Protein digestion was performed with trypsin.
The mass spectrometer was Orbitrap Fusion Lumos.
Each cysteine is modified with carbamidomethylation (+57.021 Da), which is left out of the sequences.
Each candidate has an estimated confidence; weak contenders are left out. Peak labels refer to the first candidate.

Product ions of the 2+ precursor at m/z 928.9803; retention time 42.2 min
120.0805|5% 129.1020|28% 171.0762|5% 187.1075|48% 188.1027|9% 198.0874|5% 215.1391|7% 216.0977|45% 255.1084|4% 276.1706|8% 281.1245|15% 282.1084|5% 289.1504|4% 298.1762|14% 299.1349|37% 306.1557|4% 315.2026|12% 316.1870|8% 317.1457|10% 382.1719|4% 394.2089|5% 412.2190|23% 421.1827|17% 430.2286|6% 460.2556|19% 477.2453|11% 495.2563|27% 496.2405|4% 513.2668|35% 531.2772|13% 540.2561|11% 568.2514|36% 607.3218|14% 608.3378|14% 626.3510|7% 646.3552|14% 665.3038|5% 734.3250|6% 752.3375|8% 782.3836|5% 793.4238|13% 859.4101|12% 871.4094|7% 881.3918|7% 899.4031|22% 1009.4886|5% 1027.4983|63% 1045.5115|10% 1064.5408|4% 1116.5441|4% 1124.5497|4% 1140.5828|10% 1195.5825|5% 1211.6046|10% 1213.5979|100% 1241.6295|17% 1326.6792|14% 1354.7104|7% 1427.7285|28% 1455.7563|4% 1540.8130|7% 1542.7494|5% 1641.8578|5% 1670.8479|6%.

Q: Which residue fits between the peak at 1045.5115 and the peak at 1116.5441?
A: A residue mass of 71.0371, that of alanine (A), matches the observed gap of 71.0326.

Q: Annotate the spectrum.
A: 120.0805 imm F | 187.1075 y2 | 188.1027 a2 | 198.0874 b2-H2O | 215.1391 internal TI | 216.0977 b2 | 276.1706 internal FK | 289.1504 a3 | 298.1762 y3-NH3 | 299.1349 b3-H2O | 306.1557 internal PAH | 315.2026 y3 | 316.1870 internal TTI | 317.1457 b3 | 412.2190 b4-H2O | 421.1827 internal PAHD | 430.2286 b4 | 460.2556 internal PSFK | 513.2668 b5-H2O | 531.2772 b5 | 568.2514 internal PAHDF | 626.3510 b6-H2O | 646.3552 y6 | 665.3038 internal PAHDFP | 793.4238 y7 | 1027.4983 y9-H2O | 1045.5115 y9 | 1064.5408 b10 | 1116.5441 y10 | 1195.5825 y11-H2O | 1211.6046 b11 | 1213.5979 y11 | 1326.6792 y12 | 1427.7285 y13 | 1540.8130 y14 | 1542.7494 b14 | 1641.8578 y15 | 1670.8479 b15

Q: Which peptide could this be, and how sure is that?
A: NTTITIPAHDFPSFKPA, probability 0.99